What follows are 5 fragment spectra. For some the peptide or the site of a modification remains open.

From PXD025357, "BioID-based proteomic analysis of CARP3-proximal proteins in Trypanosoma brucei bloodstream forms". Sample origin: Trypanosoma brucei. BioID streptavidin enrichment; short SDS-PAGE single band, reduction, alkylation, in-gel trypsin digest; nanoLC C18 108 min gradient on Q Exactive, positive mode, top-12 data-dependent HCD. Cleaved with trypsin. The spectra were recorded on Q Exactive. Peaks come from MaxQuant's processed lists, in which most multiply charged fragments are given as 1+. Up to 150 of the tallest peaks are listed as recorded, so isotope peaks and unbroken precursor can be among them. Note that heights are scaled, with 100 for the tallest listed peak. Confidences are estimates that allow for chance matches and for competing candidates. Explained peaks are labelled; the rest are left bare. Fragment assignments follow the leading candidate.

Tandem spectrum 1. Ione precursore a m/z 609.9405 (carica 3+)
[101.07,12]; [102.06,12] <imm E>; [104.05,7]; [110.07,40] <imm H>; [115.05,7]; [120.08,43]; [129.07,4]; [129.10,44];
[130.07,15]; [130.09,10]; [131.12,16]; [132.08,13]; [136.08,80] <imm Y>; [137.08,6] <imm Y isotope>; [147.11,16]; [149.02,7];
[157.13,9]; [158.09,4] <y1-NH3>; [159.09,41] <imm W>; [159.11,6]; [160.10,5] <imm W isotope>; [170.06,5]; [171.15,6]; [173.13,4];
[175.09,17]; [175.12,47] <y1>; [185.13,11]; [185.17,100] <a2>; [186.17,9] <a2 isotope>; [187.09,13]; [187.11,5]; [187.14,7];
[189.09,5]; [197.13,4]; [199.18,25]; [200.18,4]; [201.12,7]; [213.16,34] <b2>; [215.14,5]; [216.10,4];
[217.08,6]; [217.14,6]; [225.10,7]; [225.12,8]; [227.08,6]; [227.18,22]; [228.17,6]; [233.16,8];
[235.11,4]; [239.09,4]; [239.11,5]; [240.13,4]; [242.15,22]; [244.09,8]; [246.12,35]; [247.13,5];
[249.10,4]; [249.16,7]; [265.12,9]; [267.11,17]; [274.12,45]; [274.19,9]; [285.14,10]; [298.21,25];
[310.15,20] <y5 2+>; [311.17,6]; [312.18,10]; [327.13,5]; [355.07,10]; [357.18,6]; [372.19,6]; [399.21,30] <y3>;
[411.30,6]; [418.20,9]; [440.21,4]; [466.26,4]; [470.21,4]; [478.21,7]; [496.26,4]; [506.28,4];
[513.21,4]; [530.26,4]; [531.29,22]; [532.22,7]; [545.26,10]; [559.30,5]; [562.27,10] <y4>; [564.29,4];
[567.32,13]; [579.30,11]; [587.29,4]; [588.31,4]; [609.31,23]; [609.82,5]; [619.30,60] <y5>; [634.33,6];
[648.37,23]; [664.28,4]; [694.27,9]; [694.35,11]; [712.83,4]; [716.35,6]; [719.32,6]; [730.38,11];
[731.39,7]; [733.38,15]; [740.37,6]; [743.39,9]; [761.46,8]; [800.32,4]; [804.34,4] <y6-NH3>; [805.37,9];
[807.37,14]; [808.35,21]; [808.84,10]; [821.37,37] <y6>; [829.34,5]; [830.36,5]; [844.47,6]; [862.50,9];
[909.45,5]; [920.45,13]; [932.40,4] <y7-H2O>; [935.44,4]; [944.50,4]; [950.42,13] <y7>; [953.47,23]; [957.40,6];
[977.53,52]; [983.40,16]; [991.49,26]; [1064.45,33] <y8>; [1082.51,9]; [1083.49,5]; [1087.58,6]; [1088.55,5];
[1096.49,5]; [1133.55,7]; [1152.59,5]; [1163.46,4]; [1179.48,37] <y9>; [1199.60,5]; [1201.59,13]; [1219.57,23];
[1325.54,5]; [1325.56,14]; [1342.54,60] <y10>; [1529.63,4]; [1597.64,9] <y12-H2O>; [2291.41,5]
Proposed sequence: IVSWYDNEW(ox)GYSHR (prob. 75%); or another sequence or form (prob. 25%)

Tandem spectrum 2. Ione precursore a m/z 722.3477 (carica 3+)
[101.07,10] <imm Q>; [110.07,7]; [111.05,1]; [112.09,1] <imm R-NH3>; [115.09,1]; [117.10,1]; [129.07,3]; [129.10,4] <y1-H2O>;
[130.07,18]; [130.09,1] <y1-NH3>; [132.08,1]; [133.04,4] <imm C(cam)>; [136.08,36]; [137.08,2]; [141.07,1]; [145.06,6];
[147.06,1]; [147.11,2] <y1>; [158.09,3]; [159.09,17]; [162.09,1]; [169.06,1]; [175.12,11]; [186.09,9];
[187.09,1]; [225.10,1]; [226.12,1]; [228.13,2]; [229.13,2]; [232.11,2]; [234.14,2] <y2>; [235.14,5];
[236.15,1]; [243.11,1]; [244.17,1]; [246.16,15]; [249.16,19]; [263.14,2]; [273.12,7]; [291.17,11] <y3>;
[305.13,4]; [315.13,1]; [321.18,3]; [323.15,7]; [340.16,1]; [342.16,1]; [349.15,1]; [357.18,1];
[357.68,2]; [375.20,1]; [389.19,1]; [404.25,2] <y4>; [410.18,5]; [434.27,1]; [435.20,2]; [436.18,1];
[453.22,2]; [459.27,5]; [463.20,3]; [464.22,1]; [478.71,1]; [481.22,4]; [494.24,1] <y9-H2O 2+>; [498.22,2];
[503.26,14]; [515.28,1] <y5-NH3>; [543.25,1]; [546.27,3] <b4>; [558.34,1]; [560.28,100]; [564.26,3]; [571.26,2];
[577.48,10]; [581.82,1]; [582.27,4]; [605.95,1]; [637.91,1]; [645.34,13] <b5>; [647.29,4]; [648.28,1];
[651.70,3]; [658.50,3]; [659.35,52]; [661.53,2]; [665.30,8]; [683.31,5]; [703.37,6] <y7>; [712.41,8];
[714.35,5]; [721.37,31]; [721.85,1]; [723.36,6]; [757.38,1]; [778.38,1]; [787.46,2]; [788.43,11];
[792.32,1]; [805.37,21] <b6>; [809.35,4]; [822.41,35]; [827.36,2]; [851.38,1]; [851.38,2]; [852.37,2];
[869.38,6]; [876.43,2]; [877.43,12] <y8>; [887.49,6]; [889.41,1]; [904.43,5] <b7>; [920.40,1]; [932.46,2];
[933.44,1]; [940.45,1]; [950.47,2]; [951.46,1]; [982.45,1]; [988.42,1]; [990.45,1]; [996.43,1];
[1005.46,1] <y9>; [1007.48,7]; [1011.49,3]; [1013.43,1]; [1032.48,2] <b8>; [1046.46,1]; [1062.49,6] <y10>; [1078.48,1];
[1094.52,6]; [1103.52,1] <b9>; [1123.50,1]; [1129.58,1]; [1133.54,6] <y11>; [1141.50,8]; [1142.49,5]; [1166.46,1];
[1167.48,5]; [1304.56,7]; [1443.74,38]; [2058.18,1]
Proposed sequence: M(ox)REIVC(cam)VQAGQC(pam)GNQIGSK (prob. 40%); or another sequence or form (prob. 60%)

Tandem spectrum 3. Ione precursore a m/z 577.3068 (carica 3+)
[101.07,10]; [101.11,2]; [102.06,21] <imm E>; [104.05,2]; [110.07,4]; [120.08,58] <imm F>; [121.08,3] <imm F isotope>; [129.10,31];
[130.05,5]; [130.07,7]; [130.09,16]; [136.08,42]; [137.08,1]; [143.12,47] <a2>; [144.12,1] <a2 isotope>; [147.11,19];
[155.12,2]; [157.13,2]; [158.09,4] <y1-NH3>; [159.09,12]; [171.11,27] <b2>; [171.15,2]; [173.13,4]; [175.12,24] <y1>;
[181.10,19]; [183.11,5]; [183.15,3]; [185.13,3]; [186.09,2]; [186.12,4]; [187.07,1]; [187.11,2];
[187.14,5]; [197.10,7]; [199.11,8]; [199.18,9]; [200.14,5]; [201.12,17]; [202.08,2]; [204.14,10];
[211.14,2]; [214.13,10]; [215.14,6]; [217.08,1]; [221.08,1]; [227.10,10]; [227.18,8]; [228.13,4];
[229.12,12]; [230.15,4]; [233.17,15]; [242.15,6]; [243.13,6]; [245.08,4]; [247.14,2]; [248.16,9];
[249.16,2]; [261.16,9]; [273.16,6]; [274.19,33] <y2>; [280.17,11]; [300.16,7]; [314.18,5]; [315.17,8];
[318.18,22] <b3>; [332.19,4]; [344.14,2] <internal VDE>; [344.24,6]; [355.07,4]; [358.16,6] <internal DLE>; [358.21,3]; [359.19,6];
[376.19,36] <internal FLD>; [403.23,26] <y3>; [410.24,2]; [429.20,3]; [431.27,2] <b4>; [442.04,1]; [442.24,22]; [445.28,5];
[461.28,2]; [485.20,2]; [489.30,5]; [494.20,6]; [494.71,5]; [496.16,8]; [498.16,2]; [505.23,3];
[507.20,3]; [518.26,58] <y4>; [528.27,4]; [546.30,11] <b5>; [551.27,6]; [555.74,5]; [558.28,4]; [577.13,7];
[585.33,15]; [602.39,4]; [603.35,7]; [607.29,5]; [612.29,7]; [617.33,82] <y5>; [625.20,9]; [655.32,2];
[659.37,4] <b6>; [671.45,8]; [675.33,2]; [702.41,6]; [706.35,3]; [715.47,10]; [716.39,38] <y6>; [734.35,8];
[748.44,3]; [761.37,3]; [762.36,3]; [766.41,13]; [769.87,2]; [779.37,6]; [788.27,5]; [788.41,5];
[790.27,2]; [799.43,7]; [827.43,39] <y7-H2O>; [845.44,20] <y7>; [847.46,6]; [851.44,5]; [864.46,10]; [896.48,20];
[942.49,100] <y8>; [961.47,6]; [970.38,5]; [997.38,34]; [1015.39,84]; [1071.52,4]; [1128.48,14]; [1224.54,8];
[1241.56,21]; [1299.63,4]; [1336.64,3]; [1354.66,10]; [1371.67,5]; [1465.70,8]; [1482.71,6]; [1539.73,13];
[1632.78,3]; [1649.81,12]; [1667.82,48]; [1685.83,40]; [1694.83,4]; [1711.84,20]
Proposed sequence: AVFLDLEPT(fo)VVDEVR (prob. 90%)

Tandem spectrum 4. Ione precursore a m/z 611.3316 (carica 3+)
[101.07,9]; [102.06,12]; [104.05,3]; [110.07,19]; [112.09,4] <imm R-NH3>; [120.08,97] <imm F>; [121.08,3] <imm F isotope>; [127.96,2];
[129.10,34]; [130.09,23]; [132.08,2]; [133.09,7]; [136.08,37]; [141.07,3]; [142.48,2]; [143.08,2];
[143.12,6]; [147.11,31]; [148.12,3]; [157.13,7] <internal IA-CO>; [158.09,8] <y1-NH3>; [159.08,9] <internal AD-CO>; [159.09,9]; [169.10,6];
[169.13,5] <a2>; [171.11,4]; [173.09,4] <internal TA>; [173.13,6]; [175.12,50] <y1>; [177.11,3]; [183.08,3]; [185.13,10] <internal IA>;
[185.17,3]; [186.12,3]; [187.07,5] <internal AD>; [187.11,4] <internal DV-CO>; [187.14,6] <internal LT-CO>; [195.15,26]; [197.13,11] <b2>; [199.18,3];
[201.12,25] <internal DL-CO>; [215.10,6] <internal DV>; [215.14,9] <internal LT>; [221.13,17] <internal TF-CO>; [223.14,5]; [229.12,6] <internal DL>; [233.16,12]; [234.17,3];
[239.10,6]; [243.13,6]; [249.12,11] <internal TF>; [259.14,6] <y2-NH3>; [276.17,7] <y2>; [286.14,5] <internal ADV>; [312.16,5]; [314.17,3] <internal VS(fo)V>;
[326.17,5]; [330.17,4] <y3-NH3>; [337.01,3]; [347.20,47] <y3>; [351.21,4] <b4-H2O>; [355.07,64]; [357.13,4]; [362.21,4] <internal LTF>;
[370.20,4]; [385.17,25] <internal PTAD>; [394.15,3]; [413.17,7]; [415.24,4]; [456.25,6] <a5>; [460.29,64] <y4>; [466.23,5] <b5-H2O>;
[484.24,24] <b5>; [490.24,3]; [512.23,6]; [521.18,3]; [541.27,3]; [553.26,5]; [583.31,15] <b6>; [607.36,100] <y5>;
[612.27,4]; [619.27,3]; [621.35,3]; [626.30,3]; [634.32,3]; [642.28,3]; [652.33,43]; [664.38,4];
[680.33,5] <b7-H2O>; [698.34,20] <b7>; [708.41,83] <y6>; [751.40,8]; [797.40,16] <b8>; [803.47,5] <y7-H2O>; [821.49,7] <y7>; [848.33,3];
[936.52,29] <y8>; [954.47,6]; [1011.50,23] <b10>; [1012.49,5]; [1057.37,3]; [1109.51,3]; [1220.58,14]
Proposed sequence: VPTADVS(fo)VVDLTFIATR (prob. 90%)

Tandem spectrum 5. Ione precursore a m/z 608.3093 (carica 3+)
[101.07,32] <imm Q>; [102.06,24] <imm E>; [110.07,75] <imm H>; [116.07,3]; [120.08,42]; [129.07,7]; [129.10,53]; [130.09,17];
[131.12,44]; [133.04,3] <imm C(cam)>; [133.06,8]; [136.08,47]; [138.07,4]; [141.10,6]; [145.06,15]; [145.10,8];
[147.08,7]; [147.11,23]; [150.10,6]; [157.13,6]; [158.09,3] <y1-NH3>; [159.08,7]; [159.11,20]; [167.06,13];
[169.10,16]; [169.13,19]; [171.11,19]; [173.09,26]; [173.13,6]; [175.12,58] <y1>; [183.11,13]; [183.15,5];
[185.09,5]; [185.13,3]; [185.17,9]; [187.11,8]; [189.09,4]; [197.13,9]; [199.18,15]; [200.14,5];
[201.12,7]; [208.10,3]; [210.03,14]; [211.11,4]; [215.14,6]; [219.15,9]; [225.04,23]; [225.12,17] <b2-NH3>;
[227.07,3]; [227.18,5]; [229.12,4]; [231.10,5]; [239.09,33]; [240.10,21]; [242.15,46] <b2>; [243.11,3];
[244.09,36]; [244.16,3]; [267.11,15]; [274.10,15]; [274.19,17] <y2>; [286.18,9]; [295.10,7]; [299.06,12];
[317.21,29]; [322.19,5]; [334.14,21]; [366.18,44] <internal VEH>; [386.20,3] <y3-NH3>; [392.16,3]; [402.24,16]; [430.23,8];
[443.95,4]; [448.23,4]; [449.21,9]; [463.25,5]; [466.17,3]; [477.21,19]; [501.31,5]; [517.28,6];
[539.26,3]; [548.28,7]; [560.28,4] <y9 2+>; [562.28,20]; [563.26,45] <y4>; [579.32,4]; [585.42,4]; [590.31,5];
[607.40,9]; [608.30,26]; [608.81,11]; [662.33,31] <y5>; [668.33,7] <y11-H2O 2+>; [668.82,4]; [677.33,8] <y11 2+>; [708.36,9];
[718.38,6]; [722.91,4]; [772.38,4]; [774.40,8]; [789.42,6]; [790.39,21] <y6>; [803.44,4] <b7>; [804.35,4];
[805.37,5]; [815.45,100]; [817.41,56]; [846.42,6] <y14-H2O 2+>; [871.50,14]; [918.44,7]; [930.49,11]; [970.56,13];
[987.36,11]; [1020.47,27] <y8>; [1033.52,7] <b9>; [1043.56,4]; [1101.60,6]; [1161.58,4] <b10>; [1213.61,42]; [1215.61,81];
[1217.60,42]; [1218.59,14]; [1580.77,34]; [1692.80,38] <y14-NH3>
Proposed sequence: LQVEHPVTEQVC(cam)Q(deam)VR (prob. 90%)